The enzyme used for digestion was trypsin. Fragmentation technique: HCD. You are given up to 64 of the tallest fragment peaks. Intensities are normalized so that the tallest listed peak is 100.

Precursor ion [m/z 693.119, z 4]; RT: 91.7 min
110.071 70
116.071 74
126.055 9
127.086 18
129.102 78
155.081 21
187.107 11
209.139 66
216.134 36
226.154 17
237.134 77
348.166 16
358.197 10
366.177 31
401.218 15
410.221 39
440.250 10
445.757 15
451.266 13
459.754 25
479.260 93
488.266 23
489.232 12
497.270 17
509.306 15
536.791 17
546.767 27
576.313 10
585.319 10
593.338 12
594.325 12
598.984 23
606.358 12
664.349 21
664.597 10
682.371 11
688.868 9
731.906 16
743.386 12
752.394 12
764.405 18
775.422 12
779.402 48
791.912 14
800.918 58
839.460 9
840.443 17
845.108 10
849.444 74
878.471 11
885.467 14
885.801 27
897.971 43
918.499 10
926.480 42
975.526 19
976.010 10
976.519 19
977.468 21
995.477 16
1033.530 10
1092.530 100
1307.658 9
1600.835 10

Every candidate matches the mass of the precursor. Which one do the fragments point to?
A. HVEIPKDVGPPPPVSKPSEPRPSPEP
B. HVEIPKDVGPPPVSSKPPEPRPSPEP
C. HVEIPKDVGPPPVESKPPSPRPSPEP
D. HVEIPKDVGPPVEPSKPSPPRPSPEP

HVEIPKDVGPPPPVSKPSEPRPSPEP, listed as A. The b and y ion matches total 33 for A, 27 for B, 27 for C and 26 for D.

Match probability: 99%
Ion assignments: imm. H = 110.071 | y1 = 116.071 | int(GP-CO) = 127.086 | int(GP) = 155.081 | int(VS) = 187.107 | a2 = 209.139 | int(SK) = 216.134 | int(PK) = 226.154 | b2 = 237.134 | b3-H2O = 348.166 | b10(3+) = 358.197 | b3 = 366.177 | b7-H2O(2+) = 401.218 | b7(2+) = 410.221 | int(PKDV) = 440.250 | a4 = 451.266 | b8(2+) = 459.754 | b4 = 479.260 | b9(2+) = 488.266 | y9-H2O(2+) = 489.232 | int(PKDVG) = 497.270 | int(PPVSK) = 509.306 | b10(2+) = 536.791 | y10(2+) = 546.767 | b5 = 576.313 | b11(2+) = 585.319 | int(PKDVGP) = 594.325 | y17(3+) = 598.984 | int(PPPVSK) = 606.358 | b13(2+) = 682.371 | parent-NH3(4+) = 688.868 | b14(2+) = 731.906 | y14-H2O(2+) = 743.386 | y14(2+) = 752.394 | y22(3+) = 764.405 | b15(2+) = 775.422 | y7 = 779.402 | y15-H2O(2+) = 791.912 | y15(2+) = 800.918 | y16-H2O(2+) = 840.443 | y24(3+) = 845.108 | y16(2+) = 849.444 | b25(3+) = 885.467 | b25(3+) iso1 = 885.801 | y17(2+) = 897.971 | b8 = 918.499 | y18(2+) = 926.480 | b9 = 975.526 | y19(2+) = 976.010 | y19(2+) iso1 = 976.519 | y9-H2O = 977.468 | y9 = 995.477 | y20(2+) = 1033.530 | y10 = 1092.530 | y12 = 1307.658 | y15 = 1600.835